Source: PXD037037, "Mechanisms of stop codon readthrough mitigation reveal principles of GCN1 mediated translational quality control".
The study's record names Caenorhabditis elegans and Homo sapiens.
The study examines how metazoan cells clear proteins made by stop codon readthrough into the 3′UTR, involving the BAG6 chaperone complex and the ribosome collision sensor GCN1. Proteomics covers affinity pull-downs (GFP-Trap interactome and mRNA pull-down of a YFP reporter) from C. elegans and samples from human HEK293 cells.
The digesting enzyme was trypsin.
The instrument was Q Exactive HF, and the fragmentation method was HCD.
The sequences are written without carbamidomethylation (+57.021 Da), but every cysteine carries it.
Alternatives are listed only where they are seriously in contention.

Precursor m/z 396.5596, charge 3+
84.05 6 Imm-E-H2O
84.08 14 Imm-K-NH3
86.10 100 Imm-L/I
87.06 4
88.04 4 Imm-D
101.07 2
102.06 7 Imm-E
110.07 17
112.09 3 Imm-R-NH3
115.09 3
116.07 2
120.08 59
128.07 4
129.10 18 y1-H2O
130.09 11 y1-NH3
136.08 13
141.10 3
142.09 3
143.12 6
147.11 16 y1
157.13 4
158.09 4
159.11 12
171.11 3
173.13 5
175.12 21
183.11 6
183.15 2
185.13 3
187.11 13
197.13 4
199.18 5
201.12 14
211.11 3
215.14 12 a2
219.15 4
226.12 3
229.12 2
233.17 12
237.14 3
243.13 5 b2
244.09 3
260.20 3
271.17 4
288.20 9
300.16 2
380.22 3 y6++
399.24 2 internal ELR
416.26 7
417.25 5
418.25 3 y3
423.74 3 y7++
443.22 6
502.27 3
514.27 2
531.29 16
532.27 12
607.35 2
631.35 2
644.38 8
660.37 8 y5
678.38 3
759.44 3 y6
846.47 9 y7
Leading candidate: IEVSVELRDK
ID confidence: firm, 99%
Elemental formula: C51H90N14O18
Error: +1.0 ppm
Protein: RNA helicase (C24H12.4, O17157)
Residues: 37-46
Observed mass: 1186.657 Da
Order taken from the database: I1-E2, E6-L7, R8-D9